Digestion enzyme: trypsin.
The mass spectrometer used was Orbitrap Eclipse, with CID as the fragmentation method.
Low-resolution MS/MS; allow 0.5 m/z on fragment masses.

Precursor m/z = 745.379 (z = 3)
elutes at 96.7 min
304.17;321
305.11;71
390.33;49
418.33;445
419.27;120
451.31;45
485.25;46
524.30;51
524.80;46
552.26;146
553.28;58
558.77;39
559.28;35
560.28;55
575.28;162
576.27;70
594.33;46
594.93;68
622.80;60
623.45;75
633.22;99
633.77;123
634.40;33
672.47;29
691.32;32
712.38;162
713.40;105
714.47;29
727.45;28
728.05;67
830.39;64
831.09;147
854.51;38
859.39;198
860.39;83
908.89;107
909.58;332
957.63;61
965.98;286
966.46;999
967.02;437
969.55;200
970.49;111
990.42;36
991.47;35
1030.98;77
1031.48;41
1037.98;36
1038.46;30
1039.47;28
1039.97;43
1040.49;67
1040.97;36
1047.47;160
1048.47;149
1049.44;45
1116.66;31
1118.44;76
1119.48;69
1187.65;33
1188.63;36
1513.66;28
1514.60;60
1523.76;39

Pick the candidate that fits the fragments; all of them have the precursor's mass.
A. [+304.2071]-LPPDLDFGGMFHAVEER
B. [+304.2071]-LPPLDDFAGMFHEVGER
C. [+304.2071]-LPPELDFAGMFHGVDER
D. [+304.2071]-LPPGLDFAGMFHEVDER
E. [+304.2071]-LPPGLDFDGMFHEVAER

(C)
Matched b and y ion counts: 7 for A, 6 for B, 19 for C, 10 for D and 6 for E.

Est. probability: 99%
Peak annotations: 304.17 (y2); 390.33 (a1); 418.33 (b1); 524.30 (y9^2+); 575.28 (y5); 576.27 (y5 isotope); 622.80 (b9^2+); 633.77 (y11^2+); 712.38 (y6); 830.39 (b12^2+); 854.51 (b5); 859.39 (y7); 908.89 (y16^2+); 966.46 (b15^2+); 969.55 (b6); 970.49 (b6 isotope); 990.42 (y8); 1047.47 (y9); 1116.66 (b7); 1118.44 (y10); 1187.65 (b8)